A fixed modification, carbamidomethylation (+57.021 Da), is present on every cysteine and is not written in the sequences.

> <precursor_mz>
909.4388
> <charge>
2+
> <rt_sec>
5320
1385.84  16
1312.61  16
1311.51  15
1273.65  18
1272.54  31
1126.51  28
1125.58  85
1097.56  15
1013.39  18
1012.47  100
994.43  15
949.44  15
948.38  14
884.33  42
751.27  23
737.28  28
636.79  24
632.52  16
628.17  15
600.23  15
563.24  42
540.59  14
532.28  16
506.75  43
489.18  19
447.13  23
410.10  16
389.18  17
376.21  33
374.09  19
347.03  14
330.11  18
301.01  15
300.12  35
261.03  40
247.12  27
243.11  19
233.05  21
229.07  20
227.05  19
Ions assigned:
229.07,y2-18
247.12,y2
300.12,y3-18
506.75,b9^2
563.24,b10^2
636.79,b11^2
737.28,b7
884.33,b8
994.43,b9-18
1012.47,b9
1013.39,b9+i
1097.56,a10
1125.58,b10
1126.51,b10+i
1272.54,b11
1273.65,b11+i
Plausible peptides: {"IGHENGEFQIFLDALD": "99%"}
Modified residues: none
Molecular formula: C82H120N20O27
Calculated monoisotopic mass: 1816.8632 Da
Mass error: -0.1 ppm
Matched intensity: 56%
Bonds covered: 6 of 15
Measured neutral mass: 1816.863 Da

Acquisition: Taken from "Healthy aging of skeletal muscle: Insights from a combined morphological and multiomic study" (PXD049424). This sample is of Homo sapiens origin. Sample conditions: material: skeletal muscle biopsy; clinical group: healthy (no neuromuscular disorder); extract: whole tissue protein lysate, tryptic digest. Peptides were generated by digestion with trypsin. MS/MS on Orbitrap Fusion Lumos, fragmentation by HCD. The fragment scans are low resolution (about ±0.5 m/z).